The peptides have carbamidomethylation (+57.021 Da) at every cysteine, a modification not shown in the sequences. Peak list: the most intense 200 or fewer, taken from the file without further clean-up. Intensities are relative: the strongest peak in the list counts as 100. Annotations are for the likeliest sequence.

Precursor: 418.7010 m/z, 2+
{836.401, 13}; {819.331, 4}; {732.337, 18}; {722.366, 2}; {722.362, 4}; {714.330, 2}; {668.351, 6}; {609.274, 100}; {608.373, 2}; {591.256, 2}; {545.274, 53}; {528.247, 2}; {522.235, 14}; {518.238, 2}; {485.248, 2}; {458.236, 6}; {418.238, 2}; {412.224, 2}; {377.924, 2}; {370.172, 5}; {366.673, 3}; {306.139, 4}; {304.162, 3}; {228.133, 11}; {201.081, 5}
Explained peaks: 304.162 (y2); 522.235 (y4); 609.274 (y5); 722.362 (y6); 228.133 (b2); 458.236 (y4-CH4SO); 591.256 (y5-H2O)
Candidate: NISAM[Oxidation]ER
Conf.: 0.98
Other candidates: -
Formula: C32H57N11O13S; Explained intensity: 52%; Cleavages seen: 4 of 6; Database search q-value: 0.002; Neutral mass: 835.387 Da; Residues whose order the peaks leave open: A4-M5, E6-R7

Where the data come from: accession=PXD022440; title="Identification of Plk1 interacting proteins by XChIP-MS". Sample origin: Xenopus laevis. The study asks which chromatin-bound and nuclear proteins interact with Polo-like kinase 1 during unperturbed DNA replication in Xenopus egg extracts. Sperm nuclei replicated in extract for 15 or 60 minutes were cross-linked, their chromatin was sheared, and it was immunoprecipitated with anti-Plk1 or pre-immune control serum before shotgun proteomics. Sample details: material: chromatin immunoprecipitate from sperm nuclei replicated in egg extract; extract: formaldehyde cross-linked chromatin immunoprecipitation, in-gel tryptic digest. Digestion enzyme: trypsin. Measurements were performed with TripleTOF 4600 as the instrument.